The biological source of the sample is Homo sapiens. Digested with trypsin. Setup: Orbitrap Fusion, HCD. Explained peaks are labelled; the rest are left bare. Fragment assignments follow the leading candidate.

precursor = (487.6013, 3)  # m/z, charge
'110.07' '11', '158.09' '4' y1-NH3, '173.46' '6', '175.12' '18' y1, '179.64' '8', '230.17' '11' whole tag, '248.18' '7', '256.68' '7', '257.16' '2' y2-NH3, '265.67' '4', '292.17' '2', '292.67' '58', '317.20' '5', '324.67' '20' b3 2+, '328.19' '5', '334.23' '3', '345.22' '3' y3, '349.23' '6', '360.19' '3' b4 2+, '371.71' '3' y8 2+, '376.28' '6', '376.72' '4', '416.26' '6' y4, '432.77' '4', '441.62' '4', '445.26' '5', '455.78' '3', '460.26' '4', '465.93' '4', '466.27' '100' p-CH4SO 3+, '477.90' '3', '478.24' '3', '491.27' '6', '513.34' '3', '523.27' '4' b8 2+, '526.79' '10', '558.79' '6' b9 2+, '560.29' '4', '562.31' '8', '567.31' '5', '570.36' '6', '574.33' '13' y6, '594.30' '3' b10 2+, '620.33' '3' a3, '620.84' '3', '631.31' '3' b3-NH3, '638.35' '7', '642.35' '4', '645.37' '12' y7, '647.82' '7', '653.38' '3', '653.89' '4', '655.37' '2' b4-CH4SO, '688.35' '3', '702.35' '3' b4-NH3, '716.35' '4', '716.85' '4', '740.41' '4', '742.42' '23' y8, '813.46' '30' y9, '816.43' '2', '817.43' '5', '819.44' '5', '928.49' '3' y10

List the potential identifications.
1) [TMT6plex]-RM[Oxidation]DAPASAAAVR	99%